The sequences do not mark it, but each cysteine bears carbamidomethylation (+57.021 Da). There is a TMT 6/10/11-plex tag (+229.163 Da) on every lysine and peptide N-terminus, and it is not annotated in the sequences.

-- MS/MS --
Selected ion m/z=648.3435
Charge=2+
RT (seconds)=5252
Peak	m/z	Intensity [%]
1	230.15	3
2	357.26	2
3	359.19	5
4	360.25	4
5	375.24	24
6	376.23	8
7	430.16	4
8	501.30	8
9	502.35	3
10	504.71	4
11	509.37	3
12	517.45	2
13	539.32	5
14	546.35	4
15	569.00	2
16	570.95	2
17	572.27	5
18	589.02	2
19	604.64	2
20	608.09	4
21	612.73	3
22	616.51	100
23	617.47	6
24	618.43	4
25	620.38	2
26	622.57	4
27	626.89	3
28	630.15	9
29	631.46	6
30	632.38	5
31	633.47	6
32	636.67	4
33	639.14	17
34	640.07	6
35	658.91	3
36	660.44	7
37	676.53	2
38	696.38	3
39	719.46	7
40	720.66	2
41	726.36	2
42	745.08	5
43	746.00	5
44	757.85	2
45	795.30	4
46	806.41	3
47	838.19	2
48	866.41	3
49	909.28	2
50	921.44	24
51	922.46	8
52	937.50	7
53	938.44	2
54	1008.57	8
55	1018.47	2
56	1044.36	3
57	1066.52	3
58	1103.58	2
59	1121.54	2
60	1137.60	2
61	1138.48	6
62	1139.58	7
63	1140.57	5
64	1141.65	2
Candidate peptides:
* EAAFASDSLR: very high
PTMs: only the fixed ones
Elemental formula: C53[13C]4H91N14[15N]O19
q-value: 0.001
From protein: Potassium voltage-gated channel subfamily KQT member 5 (KCNQ5, Q9NR82)
Location: 895-904
Protein's organism: Homo sapiens
Observed mass: 1294.672 Da
What each peak is: 357.26 y3-18; 359.19 b1; 375.24 y3; 376.23 y3 M+1; 430.16 b2; 501.30 b3; 502.35 b3 M+1; 620.38 a4; 639.14 parent-18(2+); 719.46 b5; 806.41 b6; 866.41 y8; 921.44 b7; 922.46 b7 M+1; 937.50 y9; 938.44 y9 M+1; 1008.57 b8; 1103.58 b9-18; 1121.54 b9

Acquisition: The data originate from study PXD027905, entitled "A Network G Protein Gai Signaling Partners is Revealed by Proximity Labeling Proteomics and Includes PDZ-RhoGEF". Taxon: Homo sapiens. Cleaved with trypsin. Setup: Orbitrap Fusion, CID. The fragment scans are low resolution (about ±0.5 m/z).